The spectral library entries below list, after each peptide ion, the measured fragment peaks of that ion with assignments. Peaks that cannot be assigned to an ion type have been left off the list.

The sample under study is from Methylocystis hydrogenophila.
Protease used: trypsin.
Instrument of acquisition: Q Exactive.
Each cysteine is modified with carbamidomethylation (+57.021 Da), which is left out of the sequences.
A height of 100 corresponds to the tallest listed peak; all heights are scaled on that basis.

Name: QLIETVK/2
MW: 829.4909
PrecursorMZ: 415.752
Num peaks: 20
72.0815 22 immonium V
74.0607 5 immonium T
84.0451 10 immonium E-H2O
84.0814 13 immonium K-NH3
86.0971 100 immonium L/I
101.0714 7 a1
102.0553 6 immonium E
129.1024 21 y1-H2O
130.0864 10 y1-NH3
147.1128 24 y1
201.1233 10 internal TV
214.1554 5 a2
224.1391 4 b2-H2O
225.1233 11 b2-NH3
246.1808 5 y2
347.2294 9 y3
406.7478 34 prec-H2O++
458.2616 6 y4-H2O
476.2715 15 y4
589.3572 13 y5
P(correct): 0.99